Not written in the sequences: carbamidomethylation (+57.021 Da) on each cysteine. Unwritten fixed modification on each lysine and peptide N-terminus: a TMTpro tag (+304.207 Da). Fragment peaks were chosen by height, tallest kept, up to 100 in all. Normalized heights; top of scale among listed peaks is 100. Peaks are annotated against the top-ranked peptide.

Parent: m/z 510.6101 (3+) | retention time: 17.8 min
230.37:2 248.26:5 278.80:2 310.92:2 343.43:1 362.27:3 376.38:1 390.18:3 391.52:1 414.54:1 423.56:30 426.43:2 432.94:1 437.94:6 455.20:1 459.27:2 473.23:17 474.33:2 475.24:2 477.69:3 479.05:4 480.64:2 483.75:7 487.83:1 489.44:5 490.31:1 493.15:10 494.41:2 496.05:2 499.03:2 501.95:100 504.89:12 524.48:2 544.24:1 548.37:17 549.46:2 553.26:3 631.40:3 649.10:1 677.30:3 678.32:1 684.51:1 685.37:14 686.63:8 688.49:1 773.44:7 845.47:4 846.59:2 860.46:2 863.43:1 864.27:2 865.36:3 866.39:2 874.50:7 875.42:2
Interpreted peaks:
426.43: y4
677.30: y7
845.47: y9
423.56: y9 2+
362.27: b1
685.37: b4
504.89: p-H2O 3+
678.32: y7 iso1
846.59: y9 iso1
Assignment: GPPEPAGHGPGPR
Certainty: 0.99
Modifications: only the fixed ones
Calculated mass: 1528.8071 Da
Precursor error: +0.9 ppm
Explained intensity: 22%
Bonds covered: 4 of 12
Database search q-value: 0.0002
Protein match: Mitogen-activated protein kinase kinase kinase 10 (MAP3K10, Q02779)
Position in protein: 838-850
Stretches of unproven order: P2-E4, P5-A6, G7-G9, P10-R13

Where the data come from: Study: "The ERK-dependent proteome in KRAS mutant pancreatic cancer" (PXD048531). Sample species: Homo sapiens. The study maps ERK-dependent protein and phosphosite changes in KRAS mutant pancreatic cancer cell lines treated with the selective ERK1/2 inhibitor SCH772984 or DMSO for 1 and 24 h. Each cell line forms one TMTpro 16-plex set (quadruplicates per condition and time), fractionated by high-pH reversed phase and analysed for global proteome and Fe-NTA/TiO2-enriched phosphoproteome. Sample details: material: cultured cells; health: pancreatic ductal adenocarcinoma (KRAS mutant); extract: total peptides (global proteome); multiplexed conditions: SCH772984 1 uM vs vehicle (DMSO), 1 h and 24 h; fraction: 8. For digestion, trypsin was used. How were the spectra acquired? On Orbitrap Fusion Lumos, using CID. Expect fragment mass errors of up to 0.5 m/z.